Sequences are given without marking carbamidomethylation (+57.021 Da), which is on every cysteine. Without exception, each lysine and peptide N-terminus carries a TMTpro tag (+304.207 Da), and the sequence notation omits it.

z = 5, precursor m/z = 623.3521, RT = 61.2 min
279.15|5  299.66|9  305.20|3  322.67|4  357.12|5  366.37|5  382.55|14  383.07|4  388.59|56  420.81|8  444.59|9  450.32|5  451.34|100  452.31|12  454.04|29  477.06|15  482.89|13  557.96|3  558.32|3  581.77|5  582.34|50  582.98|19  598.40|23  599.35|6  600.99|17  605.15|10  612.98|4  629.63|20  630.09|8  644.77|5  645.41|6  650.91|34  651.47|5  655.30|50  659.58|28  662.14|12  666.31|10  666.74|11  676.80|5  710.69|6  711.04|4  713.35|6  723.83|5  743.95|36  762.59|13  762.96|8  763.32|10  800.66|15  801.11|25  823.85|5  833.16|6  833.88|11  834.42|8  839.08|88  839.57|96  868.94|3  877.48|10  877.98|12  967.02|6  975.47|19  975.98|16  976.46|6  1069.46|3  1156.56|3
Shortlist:
1) HDSSKPVSPLRPGYVGNDFK 0.99
Molecular formula: C122[13C]21H225N31[15N]6O39
Calculated monoisotopic mass: 3111.7287 Da
Share of listed intensity explained: 42%
Cleavages seen: 11 of 19
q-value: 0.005
Species: Streptomyces formicae
Precursor neutral mass: 3111.724 Da
Order not fixed by the main ion series: H1-D2, P6-V7, P9-R11, P12-V15, G16-N17
Peak identities:
279.15|5[b2++]  299.66|9[y2++]  305.20|3[unknown]  322.67|4[b3++]  357.12|5[unknown]  366.37|5[b4++]  382.55|14[unknown]  383.07|4[unknown]  388.59|56[unknown]  420.81|8[unknown]  444.59|9[unknown]  450.32|5[unknown]  451.34|100[y1+]  452.31|12[y1+ 13C]  454.04|29[unknown]  477.06|15[unknown]  482.89|13[unknown]  557.96|3[unknown]  558.32|3[unknown]  581.77|5[unknown]  582.34|50[b5++]  582.98|19[unknown]  598.40|23[y2+]  599.35|6[y2+ 13C]  600.99|17[unknown]  605.15|10[b11+++]  612.98|4[unknown]  629.63|20[unknown]  630.09|8[unknown]  644.77|5[unknown]  645.41|6[unknown]  650.91|34[y15+++ or y9++]  651.47|5[unknown]  655.30|50[unknown]  659.58|28[unknown]  662.14|12[unknown]  666.31|10[unknown]  666.74|11[unknown]  676.80|5[unknown]  710.69|6[unknown]  711.04|4[unknown]  713.35|6[unknown]  723.83|5[unknown]  743.95|36[b15+++]  762.59|13[unknown]  762.96|8[unknown]  763.32|10[unknown]  800.66|15[unknown]  801.11|25[b17+++]  823.85|5[unknown]  833.16|6[unknown]  833.88|11[y12++]  834.42|8[unknown]  839.08|88[unknown]  839.57|96[b18+++]  868.94|3[unknown]  877.48|10[unknown]  877.98|12[y13++]  967.02|6[unknown]  975.47|19[unknown]  975.98|16[unknown]  976.46|6[unknown]  1069.46|3[unknown]  1156.56|3[unknown]

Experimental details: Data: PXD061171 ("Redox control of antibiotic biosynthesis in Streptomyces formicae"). Species sampled: Streptomyces formicae. Experimental condition: material: whole-cell biomass; medium: SFM agar; time: 5 days growth. Protein digestion was performed with trypsin. These are CID spectra acquired on Orbitrap Eclipse. Fragments were measured at unit resolution, so match them within 0.5 m/z.